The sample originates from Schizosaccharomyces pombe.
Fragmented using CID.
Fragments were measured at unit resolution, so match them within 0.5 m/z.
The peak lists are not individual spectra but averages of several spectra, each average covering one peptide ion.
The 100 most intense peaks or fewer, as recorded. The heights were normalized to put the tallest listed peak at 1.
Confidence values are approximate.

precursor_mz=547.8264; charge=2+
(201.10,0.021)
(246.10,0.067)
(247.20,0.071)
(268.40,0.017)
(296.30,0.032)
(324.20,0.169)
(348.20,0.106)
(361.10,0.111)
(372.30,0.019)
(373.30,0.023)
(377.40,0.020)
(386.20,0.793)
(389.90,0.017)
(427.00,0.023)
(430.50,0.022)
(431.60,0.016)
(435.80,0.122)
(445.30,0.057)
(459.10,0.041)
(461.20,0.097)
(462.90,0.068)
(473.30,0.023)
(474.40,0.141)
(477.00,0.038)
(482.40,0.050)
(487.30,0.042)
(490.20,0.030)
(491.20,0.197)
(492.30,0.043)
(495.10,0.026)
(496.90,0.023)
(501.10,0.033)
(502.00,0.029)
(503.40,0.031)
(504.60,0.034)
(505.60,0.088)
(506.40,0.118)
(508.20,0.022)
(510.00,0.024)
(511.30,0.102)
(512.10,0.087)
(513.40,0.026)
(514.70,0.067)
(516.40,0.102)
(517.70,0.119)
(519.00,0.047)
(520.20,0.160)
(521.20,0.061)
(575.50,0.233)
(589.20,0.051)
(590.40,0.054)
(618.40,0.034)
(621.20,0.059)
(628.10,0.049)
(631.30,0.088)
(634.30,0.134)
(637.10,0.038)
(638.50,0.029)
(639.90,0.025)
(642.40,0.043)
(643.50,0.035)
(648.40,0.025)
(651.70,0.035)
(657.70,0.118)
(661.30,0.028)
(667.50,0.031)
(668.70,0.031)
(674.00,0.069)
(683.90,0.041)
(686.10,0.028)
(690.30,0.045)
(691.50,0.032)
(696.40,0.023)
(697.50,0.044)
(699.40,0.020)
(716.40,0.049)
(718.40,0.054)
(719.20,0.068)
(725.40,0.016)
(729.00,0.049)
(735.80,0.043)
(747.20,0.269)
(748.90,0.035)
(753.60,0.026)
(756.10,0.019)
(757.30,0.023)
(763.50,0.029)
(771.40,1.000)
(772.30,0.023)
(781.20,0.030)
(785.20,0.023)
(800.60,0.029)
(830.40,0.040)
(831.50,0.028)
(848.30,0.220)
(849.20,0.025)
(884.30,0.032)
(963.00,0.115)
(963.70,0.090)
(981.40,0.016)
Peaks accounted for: 246.10 y2 | 361.10 y3 | 474.40 y4 | 575.50 y5 | 771.40 y7 | 386.20 y7^2+ | 435.80 y8^2+ | 324.20 b3 | 520.20 b5 | 621.20 b6 | 716.40 b7-18 | 521.20 b5 isotope | 772.30 y7 isotope
Proposed peptide: Q(pyro)IVPVTLDVK, probability 0.99
Modifications: cyclisation to pyroglutamate on Q1
Calculated monoisotopic mass: 1093.6383 Da
Intensity explained: 40%
Bond coverage: 6 of 9
Order not shown by the fragments: Q1-I2, P4-V5, V9-K10